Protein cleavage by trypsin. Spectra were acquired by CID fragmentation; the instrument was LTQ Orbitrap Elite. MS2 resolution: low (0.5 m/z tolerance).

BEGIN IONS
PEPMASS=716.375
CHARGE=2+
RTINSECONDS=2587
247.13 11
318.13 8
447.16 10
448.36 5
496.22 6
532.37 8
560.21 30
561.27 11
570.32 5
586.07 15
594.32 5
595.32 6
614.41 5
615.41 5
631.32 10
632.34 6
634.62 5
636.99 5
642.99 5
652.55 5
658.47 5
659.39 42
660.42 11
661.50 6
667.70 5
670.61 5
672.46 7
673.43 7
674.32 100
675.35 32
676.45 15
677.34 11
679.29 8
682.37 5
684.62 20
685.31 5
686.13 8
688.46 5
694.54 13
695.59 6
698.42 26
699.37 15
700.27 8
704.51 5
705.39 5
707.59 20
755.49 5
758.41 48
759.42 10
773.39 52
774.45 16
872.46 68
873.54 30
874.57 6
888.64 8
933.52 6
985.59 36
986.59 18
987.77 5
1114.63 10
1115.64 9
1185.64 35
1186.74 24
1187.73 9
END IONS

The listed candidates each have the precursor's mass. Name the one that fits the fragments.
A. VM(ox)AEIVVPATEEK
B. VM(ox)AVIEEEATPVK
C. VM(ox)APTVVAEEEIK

Candidate A.

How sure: 0.99
What each peak is: b2 (247.13), b3 (318.13), b4 (447.16), a5 (532.37), b5 (560.21), b5+i (561.27), a6 (631.32), b6 (659.39), b6+i (660.42), y6 (674.32), y6+i (675.35), parent-H2O²⁺ (707.59), y7-H2O (755.49), b7 (758.41), b7+i (759.42), y7 (773.39), y7+i (774.45), y8 (872.46), y8+i (873.54), y9 (985.59), y9+i (986.59), y10 (1114.63), y11 (1185.64), y11+i (1186.74)